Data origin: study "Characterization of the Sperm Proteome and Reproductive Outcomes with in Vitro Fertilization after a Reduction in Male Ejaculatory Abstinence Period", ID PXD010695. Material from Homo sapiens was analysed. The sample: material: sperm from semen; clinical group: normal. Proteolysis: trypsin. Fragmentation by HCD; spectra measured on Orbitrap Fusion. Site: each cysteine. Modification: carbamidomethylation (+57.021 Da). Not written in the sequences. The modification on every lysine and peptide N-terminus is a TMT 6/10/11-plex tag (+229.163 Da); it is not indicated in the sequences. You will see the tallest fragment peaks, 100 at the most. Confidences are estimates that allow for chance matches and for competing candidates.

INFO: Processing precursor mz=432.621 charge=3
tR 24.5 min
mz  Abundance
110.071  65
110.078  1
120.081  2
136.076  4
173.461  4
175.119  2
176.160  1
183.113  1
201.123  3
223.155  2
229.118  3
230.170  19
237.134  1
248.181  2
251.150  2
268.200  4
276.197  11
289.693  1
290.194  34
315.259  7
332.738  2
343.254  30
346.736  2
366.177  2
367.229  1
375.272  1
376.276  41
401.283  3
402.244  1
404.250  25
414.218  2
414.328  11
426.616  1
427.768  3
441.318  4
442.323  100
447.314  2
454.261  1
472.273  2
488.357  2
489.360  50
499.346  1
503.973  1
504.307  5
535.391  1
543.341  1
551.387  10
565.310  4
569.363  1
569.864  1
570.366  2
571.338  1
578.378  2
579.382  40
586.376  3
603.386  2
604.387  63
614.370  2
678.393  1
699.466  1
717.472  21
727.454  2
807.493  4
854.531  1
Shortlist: {"LVHLDLK": 0.50, "IVHLDLK": 0.50}
Fragment matches for the leading candidate:
y1 +K	376.276
y2 +L	489.360
y3 +D	604.387
y4 +L	717.472
y5 +H	854.531
y5²⁺	427.768
b1 +L	343.254
b2 +V	442.323
b3 +H	579.382
b3²⁺	290.194
b4²⁺ +L	346.736
b5 +D	807.493
b5²⁺	404.250
y3-H2O	586.376
y4-H2O	699.466
a1	315.259
a2	414.328
a3	551.387
prec-H2O³⁺	426.616
internal-LD-CO	201.123
internal-HL-CO	223.155
internal-LD	229.118
internal-VH	237.134
internal-HL	251.150
internal-HLD	366.177
imm(H)	110.071
whole tag	230.170